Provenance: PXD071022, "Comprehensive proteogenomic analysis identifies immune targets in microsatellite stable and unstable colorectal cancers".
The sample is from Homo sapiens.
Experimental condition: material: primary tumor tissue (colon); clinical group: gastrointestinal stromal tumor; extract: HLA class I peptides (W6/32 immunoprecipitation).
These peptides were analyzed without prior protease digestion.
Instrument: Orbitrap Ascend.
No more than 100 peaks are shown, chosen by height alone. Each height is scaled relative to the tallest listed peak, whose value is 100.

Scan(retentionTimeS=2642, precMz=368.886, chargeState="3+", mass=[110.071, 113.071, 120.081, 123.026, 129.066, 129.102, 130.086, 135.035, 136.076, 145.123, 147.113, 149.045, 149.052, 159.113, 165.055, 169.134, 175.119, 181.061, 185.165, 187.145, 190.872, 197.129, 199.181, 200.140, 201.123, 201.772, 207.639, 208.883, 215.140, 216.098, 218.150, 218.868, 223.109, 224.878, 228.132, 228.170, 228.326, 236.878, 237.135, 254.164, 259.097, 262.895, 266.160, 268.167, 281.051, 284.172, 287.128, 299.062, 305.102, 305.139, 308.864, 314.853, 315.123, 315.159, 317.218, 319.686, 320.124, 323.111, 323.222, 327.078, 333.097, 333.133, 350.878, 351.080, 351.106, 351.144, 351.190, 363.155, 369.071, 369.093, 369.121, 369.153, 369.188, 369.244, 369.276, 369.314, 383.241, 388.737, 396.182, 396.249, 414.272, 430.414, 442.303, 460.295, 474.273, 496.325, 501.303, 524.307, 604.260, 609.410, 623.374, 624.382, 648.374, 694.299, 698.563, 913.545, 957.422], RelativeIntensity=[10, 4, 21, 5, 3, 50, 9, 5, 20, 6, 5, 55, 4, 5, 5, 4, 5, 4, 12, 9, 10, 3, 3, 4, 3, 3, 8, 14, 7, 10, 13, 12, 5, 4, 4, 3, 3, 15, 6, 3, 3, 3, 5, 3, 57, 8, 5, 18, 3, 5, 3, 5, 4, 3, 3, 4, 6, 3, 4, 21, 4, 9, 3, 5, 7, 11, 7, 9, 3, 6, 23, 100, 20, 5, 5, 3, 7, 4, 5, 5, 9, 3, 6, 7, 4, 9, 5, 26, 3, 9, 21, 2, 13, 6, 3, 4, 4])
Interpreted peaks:
120.08 → immonium F
129.10 → y1-H2O
130.09 → y1-NH3
147.11 → y1
159.11 → y3 2+
200.14 → y2-H2O
201.12 → y2-NH3
207.64 → y4 2+
216.10 → b2
218.15 → y2
317.22 → y3
388.74 → y7 2+
414.27 → y4
501.30 → y5
648.37 → y6
Likeliest peptide: SQIKFSPVAK [probable, 90%]
Modified residues: none
Monoisotopic mass: 1103.6339 Da
Explained intensity: 18%
Protein match: Mitoguardin 1 (MIGA1, Q8NAN2)
Species: Homo sapiens
Order not shown by the fragments: S1-Q2